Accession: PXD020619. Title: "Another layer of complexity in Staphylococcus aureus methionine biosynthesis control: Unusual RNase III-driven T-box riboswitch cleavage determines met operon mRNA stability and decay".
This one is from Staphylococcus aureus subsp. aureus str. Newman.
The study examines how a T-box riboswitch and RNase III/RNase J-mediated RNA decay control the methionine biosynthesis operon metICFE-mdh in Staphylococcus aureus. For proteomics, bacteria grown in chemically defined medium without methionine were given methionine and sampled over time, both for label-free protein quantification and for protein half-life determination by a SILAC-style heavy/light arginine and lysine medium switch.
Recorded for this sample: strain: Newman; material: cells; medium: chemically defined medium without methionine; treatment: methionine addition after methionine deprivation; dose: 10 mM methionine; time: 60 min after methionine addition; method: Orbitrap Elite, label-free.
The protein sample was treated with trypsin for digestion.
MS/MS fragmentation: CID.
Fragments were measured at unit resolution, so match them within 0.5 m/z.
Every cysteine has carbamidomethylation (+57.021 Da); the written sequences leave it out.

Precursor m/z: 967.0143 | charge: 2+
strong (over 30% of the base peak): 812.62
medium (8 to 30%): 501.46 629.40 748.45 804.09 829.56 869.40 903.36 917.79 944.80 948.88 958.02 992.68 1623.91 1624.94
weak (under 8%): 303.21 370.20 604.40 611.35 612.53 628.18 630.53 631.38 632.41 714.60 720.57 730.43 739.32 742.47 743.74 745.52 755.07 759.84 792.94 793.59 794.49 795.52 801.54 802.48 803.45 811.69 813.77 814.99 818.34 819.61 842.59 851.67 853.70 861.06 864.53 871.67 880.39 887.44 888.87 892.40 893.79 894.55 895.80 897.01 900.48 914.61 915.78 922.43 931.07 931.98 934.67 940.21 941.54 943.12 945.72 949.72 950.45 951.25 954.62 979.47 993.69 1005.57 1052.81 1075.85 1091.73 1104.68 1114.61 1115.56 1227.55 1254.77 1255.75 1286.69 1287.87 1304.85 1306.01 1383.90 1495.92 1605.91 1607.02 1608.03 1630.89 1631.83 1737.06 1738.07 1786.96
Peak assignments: y2 +RK = 303.21, y5 +PND = 629.40, y6 +L = 742.47, y7 +S = 829.56, y8 +Y = 992.68, y9 +V = 1091.73, y10 +Y = 1254.77, y14 = 1623.91, y14++ = 812.62, y15 +I = 1737.06, y15++ = 869.40, y16++ +P = 917.79, b8 = 842.59, b9 +V = 941.54, b10 +Y = 1104.68, b12 +SL = 1304.85, b15 +PND = 1630.89, b16 +R = 1786.96, y14-H2O = 1605.91, b12-H2O = 1286.69, b13-H2O = 1383.90, precursor-H2O++ = 958.02, y5 iso1 = 630.53, y8 iso1 = 993.69, y10 iso1 = 1255.75, b12 iso1 = 1306.01, y14-H2O iso1 = 1607.02, y14 iso1 = 1624.94, b15 iso1 = 1631.83, y15 iso1 = 1738.07
Rank 1: VPIPSGQYVYSLPNDRK [very strong, 99%]
Precursor mass error: +1.8 ppm; Explained intensity: 51%; Bond coverage: 11 of 16; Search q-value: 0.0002; Protein: Arginine repressor (argR, A6QH66); Protein's organism: Staphylococcus aureus; Measured neutral mass: 1932.014 Da; Order not fixed by the main ion series: P4-Q7, P13-D15